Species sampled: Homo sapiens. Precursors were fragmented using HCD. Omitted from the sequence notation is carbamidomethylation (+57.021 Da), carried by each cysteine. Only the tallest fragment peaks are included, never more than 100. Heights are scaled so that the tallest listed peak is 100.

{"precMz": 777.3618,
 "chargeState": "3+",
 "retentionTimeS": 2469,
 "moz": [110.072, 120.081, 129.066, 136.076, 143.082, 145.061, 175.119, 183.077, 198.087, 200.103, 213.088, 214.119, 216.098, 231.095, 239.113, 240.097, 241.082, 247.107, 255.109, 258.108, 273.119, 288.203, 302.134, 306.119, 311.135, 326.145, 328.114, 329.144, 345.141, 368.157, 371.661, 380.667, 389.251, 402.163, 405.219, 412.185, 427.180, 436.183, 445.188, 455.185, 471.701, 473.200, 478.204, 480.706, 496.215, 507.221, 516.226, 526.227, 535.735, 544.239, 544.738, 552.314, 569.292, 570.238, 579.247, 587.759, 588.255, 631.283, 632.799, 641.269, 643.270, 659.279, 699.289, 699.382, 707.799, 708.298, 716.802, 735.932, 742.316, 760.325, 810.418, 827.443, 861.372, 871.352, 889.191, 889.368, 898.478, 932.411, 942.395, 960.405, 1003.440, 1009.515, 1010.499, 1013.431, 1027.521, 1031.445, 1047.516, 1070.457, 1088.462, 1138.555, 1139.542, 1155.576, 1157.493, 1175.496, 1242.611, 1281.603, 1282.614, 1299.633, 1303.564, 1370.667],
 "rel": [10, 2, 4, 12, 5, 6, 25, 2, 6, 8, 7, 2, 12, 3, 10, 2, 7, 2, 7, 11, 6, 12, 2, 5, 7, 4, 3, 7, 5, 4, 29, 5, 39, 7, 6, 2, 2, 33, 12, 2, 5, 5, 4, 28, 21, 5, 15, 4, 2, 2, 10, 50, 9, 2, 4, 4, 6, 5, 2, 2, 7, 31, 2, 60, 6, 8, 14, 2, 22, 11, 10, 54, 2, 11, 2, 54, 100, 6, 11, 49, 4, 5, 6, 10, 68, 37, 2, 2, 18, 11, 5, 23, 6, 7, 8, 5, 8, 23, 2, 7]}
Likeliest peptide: HTEQYTEAAGSQEAQFYTLR [very strong]
Calculated monoisotopic mass: 2329.0611 Da
Error: +1.1 ppm
Bonds covered: 18 of 19
Protein match: Xaa-Arg dipeptidase (PM20D2, Q8IYS1)
Precursor neutral mass: 2329.064 Da
Order not fixed by the main ion series: H1-T2
Fragment assignments: y(1) = 175.119, y(2) = 288.203, y(3) = 389.251, y(4) = 552.314, y(5) = 699.382, y(6) = 827.443, y(7) = 898.478, y(8) = 1027.521, y(9) = 1155.576, y(10) = 1242.611, y(11) = 1299.633, y(12) = 1370.667, b(2) = 239.113, b(3) = 368.157, b(4) = 496.215, b(5) = 659.279, b(6) = 760.325, b(6)²⁺ = 380.667, b(7) = 889.368, b(7)²⁺ = 445.188, b(8) = 960.405, b(8)²⁺ = 480.706, b(9) = 1031.445, b(9)²⁺ = 516.226, b(10) = 1088.462, b(10)²⁺ = 544.738, b(11) = 1175.496, b(11)²⁺ = 588.255, b(12) = 1303.564, b(13)²⁺ = 716.802, y(6)-NH3 = 810.418, y(6)-H2O²⁺ = 405.219, y(8)-H2O = 1009.515, y(8)-NH3 = 1010.499, y(9)-NH3 = 1138.555, y(9)-H2O²⁺ = 569.292, y(11)-NH3 = 1282.614, b(4)-H2O = 478.204, b(4)-NH3²⁺ = 240.097, b(5)-H2O = 641.269, b(6)-H2O = 742.316, b(6)-H2O²⁺ = 371.661, b(7)-H2O = 871.352, b(7)-H2O²⁺ = 436.183, b(8)-H2O = 942.395, b(8)-H2O²⁺ = 471.701, b(9)-H2O = 1013.431, b(9)-H2O²⁺ = 507.221, b(10)-H2O = 1070.457, b(10)-H2O²⁺ = 535.735, b(11)-H2O = 1157.493, b(11)-H2O²⁺ = 579.247, b(12)-H2O²⁺ = 643.270, b(13)-H2O²⁺ = 707.799, a(5) = 631.283, a(7) = 861.372, a(8) = 932.411, internal AG = 129.066, internal AA = 143.082, internal GS = 145.061, internal SQ-H2O = 198.087, internal AQ = 200.103, internal SQ = 216.098, internal GSQ-H2O = 255.109, internal EQ = 258.108, internal GSQ = 273.119, internal TEA = 302.134, internal QEA-H2O = 311.135, internal QEA = 329.144, internal SQE = 345.141, internal GSQE = 402.163, internal FYT = 412.185, immonium H = 110.072, immonium F = 120.081, immonium Y = 136.076, b(13)-H2O²⁺+i = 708.298